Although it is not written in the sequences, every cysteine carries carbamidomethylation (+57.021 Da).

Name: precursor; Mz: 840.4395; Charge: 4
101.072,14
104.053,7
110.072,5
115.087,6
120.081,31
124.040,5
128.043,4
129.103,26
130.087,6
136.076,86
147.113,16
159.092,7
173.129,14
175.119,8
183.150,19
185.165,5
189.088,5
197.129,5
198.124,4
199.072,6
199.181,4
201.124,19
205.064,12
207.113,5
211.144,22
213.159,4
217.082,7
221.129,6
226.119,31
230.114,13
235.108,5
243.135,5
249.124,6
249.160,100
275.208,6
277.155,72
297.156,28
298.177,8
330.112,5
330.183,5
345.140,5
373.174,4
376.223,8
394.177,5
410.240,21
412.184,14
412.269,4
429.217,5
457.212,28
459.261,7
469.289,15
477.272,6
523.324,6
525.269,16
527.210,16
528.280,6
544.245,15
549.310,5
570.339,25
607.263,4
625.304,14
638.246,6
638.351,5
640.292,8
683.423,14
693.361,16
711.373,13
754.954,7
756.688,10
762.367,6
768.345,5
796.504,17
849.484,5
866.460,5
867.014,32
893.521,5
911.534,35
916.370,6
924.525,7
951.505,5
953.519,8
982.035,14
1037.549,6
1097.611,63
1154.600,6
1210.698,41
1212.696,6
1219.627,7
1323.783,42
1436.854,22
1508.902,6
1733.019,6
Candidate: YLVTFSPLMDTQDDPQAIIIWDILTGHKK
Certainty: very high, 99%
Modified residues: none
Elemental formula: C155H240N36O45S
Precursor error: -0.9 ppm
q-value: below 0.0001
Source protein: Eukaryotic translation initiation factor 3 subunit B (EIF3B, P55884)
Precursor neutral mass: 3357.729 Da
Matched peaks:
ion	m/z
y1	147.11
y2	275.21
y3	412.27
y4	469.29
y5	570.34
y6	683.42
y7	796.50
y8	911.53
y9	1097.61
y9²⁺	549.31
y10	1210.70
y11	1323.78
y12	1436.85
y15	1733.02
y15²⁺	867.01
y16²⁺	924.53
y17²⁺	982.04
y21²⁺	1219.63
b2	277.16
b3	376.22
b4	477.27
b6	711.37
y1-H2O	129.10
y1-NH3	130.09
y3-NH3²⁺	198.12
y8-H2O	893.52
y18-NH3²⁺	1037.55
b4-H2O	459.26
b6-H2O	693.36
a2	249.16
int VT-CO	173.13
int PL-CO	183.15
int LV-CO	185.17
int DT-CO	189.09
int DT-H2O	199.07
int VT	201.12
int FS-CO	207.11
int PL	211.14
int LV	213.16
int DT	217.08
int TF-CO	221.13
int PQ	226.12
int TQ	230.11
int FS	235.11
int TF	249.12
int PQA	297.16
int SPL	298.18
int DTQ	345.14
int PQAI	410.24
int DPQA	412.18
int SPLM	429.22
int PLMD	457.21
int PQAII	523.32
int IIWD	528.28
Q immonium	101.07
M immonium	104.05
H immonium	110.07
F immonium	120.08
Y immonium	136.08
W immonium	159.09

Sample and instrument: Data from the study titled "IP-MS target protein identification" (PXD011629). Proteolysis was carried out with trypsin. The method of fragmentation was HCD.